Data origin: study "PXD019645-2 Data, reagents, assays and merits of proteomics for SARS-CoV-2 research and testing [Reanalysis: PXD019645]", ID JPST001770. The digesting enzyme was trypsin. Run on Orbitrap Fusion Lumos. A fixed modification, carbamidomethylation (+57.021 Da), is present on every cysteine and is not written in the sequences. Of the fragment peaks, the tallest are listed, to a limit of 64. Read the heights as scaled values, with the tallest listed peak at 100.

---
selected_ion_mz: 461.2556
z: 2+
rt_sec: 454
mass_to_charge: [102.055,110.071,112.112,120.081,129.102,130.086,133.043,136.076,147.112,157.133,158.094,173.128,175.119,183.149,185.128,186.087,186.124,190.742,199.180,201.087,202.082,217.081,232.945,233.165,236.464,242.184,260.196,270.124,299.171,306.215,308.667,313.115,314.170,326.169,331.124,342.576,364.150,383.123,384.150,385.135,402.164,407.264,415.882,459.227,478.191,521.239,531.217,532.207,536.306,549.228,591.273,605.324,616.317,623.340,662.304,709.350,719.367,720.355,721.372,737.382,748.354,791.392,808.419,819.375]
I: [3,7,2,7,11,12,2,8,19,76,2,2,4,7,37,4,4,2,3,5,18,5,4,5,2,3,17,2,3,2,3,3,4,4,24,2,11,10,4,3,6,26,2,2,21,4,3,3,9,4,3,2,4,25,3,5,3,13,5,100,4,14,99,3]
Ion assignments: 147.112 y1, 260.196 y2, 407.264 y3, 536.306 y4, 623.340 y5, 737.382 y6, 808.419 y7, 185.128 b2, 299.171 b3, 129.102 y1-18, 130.086 y1-17, 242.184 y2-18, 605.324 y5-18, 719.367 y6-18, 720.355 y6-17, 791.392 y7-17, 157.133 a2, 158.094 int(AN-28), 186.087 int(AN), 202.082 int(NS), 217.081 int(SE), 313.115 int(NSE-18), 331.124 int(NSE), 364.150 int(SEF), 402.164 int(ANSE), 478.191 int(NSEF), 102.055 imm E, 120.081 imm F
First choice: LANSEFLK
Posterior probability: 0.99
Close rivals: none close
PTMs: none | Elemental formula: C42H68N10O13 | Calculated monoisotopic mass: 920.4967 Da | Precursor mass error: -0.1 ppm | Measured neutral mass: 920.497 Da